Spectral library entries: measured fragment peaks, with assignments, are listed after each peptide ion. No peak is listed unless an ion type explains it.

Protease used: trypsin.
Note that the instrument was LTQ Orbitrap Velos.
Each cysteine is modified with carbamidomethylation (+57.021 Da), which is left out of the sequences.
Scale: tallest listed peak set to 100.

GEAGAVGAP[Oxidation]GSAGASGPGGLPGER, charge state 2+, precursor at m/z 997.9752
171.076	6	int. P[Oxidation]G
175.118	5	y1
258.108	9	b3
299.171	5	int. AGAV
315.129	6	b4
368.155	7	b5-18
386.166	15	b5
441.210	4	y4-17
457.241	6	a6
458.235	24	y4
467.226	5	b6-18
485.235	5	b6
542.256	4	b7
585.300	5	a8
595.282	10	b8-18
613.292	8	b8
691.834	17	y16^2+
782.414	8	y8
839.437	8	y9
926.467	12	y10
1054.523	14	y12
1125.559	7	y13
1194.579	6	y14-18
1269.610	5	y15
1365.632	4	y16-17
1382.661	100	y16
1453.699	9	y17
1510.716	45	y18
1609.786	8	y19
Est. probability: 90%